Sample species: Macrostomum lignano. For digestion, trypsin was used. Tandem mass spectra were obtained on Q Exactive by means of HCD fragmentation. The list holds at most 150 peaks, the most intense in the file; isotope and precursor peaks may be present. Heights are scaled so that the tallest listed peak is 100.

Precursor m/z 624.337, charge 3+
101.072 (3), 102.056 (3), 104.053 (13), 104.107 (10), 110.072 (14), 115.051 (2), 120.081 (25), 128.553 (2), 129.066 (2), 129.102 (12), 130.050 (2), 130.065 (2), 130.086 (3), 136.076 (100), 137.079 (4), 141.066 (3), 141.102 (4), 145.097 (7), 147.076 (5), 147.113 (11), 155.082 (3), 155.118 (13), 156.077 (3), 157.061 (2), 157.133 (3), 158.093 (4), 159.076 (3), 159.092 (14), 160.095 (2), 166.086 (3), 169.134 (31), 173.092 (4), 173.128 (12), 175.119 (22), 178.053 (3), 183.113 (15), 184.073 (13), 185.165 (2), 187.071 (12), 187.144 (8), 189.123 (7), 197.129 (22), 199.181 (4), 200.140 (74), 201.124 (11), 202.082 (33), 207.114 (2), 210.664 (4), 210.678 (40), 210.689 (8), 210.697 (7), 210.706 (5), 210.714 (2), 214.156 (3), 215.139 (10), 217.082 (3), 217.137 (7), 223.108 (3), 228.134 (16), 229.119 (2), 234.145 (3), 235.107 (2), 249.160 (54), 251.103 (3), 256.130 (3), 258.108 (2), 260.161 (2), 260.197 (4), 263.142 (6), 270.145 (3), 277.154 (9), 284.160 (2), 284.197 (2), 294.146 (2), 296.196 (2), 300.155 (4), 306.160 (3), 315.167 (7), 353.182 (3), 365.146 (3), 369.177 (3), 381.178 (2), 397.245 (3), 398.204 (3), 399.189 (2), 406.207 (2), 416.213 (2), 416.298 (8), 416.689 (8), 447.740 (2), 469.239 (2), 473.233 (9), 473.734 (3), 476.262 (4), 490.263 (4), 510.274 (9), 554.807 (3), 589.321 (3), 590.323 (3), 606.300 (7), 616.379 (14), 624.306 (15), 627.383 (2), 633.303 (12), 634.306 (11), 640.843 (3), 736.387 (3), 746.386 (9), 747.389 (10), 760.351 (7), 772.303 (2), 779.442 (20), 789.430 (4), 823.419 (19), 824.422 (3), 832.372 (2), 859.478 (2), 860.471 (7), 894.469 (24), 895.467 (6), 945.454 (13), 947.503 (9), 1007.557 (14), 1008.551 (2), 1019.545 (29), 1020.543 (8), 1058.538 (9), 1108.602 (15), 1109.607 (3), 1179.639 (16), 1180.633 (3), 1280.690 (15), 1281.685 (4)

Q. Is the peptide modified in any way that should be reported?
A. No reportable modification.

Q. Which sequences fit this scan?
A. LYSNLTATLDYAELKR, confident, 99%

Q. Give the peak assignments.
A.
102.056 → imm. E
136.076 → imm. Y
137.079 → imm. Y 13C
158.093 → y1-NH3
175.119 → y1
200.140 → y3-NH3++
249.160 → a2
277.154 → b2
315.167 → internal-SNL
365.146 → internal-YSN
416.213 → internal-SNLT
416.298 → y3
447.740 → y7++
554.807 → y9++
590.323 → y10++
616.379 → y5
640.843 → y11++
779.442 → y6
894.469 → y7
895.467 → y7 13C
1007.557 → y8
1108.602 → y9
1109.607 → y9 13C
1179.639 → y10
1180.633 → y10 13C
1280.690 → y11
1281.685 → y11 13C

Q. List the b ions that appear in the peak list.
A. b2.